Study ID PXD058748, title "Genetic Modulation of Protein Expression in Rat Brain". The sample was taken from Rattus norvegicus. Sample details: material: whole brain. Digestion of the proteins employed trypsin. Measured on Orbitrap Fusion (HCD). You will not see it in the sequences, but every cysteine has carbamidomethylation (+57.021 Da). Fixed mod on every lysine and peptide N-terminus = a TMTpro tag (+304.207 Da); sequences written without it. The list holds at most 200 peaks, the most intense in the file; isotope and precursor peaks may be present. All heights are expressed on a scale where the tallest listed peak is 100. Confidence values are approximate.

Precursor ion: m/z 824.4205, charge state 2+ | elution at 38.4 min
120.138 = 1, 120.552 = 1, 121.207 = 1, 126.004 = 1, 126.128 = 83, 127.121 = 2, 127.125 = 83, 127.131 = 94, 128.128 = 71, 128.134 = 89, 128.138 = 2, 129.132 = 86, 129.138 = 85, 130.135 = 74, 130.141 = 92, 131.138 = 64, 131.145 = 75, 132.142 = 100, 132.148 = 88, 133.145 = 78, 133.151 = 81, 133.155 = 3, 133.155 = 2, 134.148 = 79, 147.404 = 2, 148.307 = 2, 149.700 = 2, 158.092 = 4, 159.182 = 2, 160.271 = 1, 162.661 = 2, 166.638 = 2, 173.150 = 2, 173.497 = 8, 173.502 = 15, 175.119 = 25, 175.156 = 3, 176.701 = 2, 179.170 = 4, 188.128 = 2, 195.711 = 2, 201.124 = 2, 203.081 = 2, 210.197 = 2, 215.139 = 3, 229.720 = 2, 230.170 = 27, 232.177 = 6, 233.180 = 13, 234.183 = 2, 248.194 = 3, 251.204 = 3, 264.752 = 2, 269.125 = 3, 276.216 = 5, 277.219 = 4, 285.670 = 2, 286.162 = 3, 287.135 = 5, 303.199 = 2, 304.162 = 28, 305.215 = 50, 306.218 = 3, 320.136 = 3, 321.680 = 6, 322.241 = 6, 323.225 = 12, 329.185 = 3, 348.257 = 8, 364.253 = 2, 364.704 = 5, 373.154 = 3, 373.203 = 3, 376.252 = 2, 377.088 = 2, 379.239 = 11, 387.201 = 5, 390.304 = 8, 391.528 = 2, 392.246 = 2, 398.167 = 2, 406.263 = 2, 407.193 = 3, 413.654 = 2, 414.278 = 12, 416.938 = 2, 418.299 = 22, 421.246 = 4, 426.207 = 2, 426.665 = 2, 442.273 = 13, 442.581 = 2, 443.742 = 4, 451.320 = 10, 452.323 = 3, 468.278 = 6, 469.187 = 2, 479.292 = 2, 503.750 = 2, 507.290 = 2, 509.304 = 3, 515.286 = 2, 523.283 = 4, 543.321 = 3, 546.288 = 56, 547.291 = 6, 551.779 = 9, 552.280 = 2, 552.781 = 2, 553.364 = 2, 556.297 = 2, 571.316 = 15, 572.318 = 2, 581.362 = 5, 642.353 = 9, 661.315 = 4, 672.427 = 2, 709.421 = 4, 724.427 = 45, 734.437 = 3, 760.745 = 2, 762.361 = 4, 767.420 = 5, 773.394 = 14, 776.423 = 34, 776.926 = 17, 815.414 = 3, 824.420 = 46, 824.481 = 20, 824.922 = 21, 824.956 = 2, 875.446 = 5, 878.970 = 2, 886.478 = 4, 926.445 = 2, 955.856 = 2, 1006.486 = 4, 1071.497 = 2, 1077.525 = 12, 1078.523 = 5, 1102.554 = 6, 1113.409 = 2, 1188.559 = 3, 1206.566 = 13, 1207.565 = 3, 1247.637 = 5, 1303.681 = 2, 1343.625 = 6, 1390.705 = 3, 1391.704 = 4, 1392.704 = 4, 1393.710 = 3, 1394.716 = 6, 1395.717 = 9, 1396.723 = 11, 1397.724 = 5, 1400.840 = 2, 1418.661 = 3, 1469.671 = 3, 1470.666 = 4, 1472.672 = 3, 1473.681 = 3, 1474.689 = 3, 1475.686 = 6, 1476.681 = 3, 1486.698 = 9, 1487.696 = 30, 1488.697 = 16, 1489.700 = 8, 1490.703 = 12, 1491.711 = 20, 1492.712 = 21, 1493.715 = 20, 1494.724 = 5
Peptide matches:
1) HEAMITDLEER (99%)
Error: +0.4 ppm
Share of listed intensity explained: 72%
Protein: Myosin-9 (Myh9, Q62812)
Position in protein: 1025-1035
Taxon: Rattus norvegicus
Stretches of unproven order: L8-E9
Ions assigned:
132.142	tag reporter
127.131	tag reporter
130.141	tag reporter
128.134	tag reporter
132.148	tag reporter
129.132	tag reporter
129.138	tag reporter
127.125	tag reporter
126.128	tag reporter
133.151	tag reporter
134.148	tag reporter
133.145	tag reporter
131.145	tag reporter
130.135	tag reporter
128.128	tag reporter
131.138	tag reporter
546.288	y(4)
305.215	intact tag
824.420	prec^2
304.162	y(2)
175.119	y(1)
824.922	prec^2 isotope
571.316	b(2)
773.394	b(4)
1206.566	y(10)
442.273	b(1)
1077.525	y(9)
414.278	a(1)
551.779	b(7)^2
642.353	b(3)
547.291	y(4) isotope
1102.554	b(7)
875.446	y(7)
287.135	y(2)-NH3
1078.523	y(9) isotope
158.092	y(1)-NH3
661.315	y(5)
1006.486	y(8)
886.478	b(5)
443.742	b(5)^2
762.361	y(6)
306.218	intact tag isotope
1188.559	y(10)-H2O
543.321	a(2)
815.414	prec-H2O^2
1207.565	y(10) isotope
133.155	tag reporter
552.781	b(7)^2 2nd isotope
572.318	b(2) isotope
552.280	b(7)^2 isotope
503.750	y(8)^2
128.138	tag reporter
127.121	tag reporter
133.155	tag reporter